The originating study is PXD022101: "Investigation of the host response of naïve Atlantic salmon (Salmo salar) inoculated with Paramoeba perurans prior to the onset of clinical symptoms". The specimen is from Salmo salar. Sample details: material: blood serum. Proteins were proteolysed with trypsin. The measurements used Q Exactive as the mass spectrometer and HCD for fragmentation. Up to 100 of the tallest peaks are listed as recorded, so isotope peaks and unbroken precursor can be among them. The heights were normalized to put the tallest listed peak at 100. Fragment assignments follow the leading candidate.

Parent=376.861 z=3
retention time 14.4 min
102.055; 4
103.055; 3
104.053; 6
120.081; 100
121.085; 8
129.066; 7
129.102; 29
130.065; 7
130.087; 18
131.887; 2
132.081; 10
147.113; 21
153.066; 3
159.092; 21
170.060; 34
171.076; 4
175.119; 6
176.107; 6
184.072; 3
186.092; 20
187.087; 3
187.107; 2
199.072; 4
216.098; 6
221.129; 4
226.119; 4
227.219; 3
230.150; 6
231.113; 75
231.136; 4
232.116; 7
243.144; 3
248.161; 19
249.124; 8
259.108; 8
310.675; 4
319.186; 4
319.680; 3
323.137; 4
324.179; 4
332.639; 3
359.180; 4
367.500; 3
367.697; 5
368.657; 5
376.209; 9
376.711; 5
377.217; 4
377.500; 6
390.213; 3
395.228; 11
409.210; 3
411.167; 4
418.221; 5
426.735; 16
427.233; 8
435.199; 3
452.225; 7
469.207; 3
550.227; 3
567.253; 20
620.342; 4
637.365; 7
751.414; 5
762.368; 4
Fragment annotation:
102.055: a1
120.081: imm(F)
121.085: imm(F) isotope
129.102: y1-H2O
130.087: y1-NH3
147.113: y1
216.098: internal-TN
230.150: y2-H2O
231.136: y2-NH3
243.144: internal-NK
248.161: y2
249.124: a2
259.108: b2-H2O
310.675: y5-NH3(2+)
319.186: y5(2+)
367.697: y6-NH3(2+)
377.217: y3-H2O
390.213: internal-NKF
395.228: y3
418.221: y7-NH3(2+)
426.735: y7(2+)
427.233: y7(2+) isotope
620.342: y5-NH3
637.365: y5
751.414: y6
Proposed peptide: EFTNNKFTK
Chance of being right: 0.99
PTMs: none
Elemental formula: C51H77N13O16
Theoretical neutral mass: 1127.5611 Da
Matched intensity: 49%
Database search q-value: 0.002
Protein match: ferroxidase (cp, A0A1S3KL83)
Observed mass: 1127.561 Da